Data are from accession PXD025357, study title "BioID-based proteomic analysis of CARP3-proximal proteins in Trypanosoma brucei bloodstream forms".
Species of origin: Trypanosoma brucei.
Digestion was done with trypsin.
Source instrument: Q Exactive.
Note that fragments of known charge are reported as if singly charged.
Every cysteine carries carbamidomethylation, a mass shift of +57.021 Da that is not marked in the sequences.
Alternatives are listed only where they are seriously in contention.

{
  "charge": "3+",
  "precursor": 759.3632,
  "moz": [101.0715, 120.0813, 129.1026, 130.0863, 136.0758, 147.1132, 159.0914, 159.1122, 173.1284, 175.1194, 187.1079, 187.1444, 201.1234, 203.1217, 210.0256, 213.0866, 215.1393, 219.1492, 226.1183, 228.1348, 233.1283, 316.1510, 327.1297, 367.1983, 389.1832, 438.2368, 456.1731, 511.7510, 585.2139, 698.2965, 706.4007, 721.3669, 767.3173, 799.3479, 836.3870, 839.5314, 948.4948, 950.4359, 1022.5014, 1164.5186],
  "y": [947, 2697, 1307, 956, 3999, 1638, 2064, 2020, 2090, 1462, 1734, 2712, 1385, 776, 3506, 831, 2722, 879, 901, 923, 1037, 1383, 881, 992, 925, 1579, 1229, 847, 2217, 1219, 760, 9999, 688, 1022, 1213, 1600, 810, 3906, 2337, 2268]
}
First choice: ITPDNEEISIDVNDPWAGYK, high
Modified residues: none
Chemical formula: C101H150N24O36
Precursor mass error: +1.5 ppm
Bond coverage: 8 of 19
From protein: Uncharacterized protein (Tb11.01.8770, Q380Y7)
Position in protein: 483-502
Residues whose order the peaks leave open: I1-T2, P3-E7, I8-V12, P15-W16, G18-Y19
Ions assigned: y1-H2O at 129.10; y1-NH3 at 130.09; immonium Y at 136.08; y1 at 147.11; immonium W at 159.09; int. IS-CO at 173.13; a2 at 187.14; int. IS at 201.12; int. PD at 213.09; b2 at 215.14; int. SID at 316.15; int. PDN at 327.13; y3 at 367.20; y4 at 438.24; int. PDNE at 456.17; int. PDNEE at 585.21; int. PDNEEI at 698.30; y6 at 721.37; b7 at 799.35; y7 at 836.39; y8 at 950.44